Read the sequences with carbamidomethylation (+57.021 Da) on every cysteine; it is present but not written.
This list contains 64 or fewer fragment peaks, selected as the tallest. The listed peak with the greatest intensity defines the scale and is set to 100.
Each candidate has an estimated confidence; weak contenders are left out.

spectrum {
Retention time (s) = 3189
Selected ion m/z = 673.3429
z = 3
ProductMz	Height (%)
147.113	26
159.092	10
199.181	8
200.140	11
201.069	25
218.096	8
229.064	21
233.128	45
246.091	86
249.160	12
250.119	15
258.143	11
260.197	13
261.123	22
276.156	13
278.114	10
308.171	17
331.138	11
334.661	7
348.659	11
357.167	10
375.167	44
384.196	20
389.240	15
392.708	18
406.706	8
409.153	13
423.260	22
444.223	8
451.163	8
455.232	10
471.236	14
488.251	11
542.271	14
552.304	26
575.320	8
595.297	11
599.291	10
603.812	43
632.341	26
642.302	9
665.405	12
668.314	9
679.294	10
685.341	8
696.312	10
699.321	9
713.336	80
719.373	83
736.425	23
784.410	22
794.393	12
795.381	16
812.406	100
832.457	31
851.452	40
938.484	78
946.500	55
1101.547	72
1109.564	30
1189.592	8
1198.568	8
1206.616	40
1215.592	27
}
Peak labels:
m/z 812.406: b8
m/z 719.373: y6
m/z 713.336: b7
m/z 946.500: y8
m/z 233.128: internal-PY-28
m/z 375.167: internal-PYN
m/z 603.812: y10^2
m/z 1206.616: y10
m/z 832.457: y7
m/z 1109.564: y9
m/z 632.341: y5
m/z 147.113: y1
m/z 261.123: internal-PY
m/z 784.410: a8
m/z 308.171: b3
m/z 795.381: b8-17
m/z 389.240: y3
m/z 250.119: internal-YN-28
m/z 471.236: b4
m/z 542.271: b5
m/z 276.156: y2
m/z 794.393: b8-18
m/z 595.297: y10-17^2
m/z 331.138: internal-SGW
m/z 488.251: internal-PYNI
m/z 348.659: b7-17^2
m/z 258.143: y2-18
m/z 159.092: imm(W)
m/z 696.312: b7-17
m/z 278.114: internal-YN
m/z 455.232: b9^2
m/z 599.291: b6
m/z 406.706: b8^2
m/z 685.341: a7
m/z 1189.592: y10-17
m/z 575.320: y4
m/z 444.223: internal-ISGW
Likeliest peptide: LGHYAGNVPYNISGWLEK - confident, 99%
Modified residues: none
Theoretical neutral mass: 2017.0058 Da
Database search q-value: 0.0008
Protein: Myosin heavy chain, muscle (PSYICH_LOCUS1747, A0A9P0CBR1)
Protein positions: 579-596
Specificity: one end was not made by the enzyme

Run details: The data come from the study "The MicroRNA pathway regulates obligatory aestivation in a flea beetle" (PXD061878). The sample analysed here came from Psylliodes chrysocephalus. Conditions of this sample: material: whole body, adult females (pool of 4). The proteins were cleaved with trypsin. MS instrument: Q Exactive | fragmentation: HCD.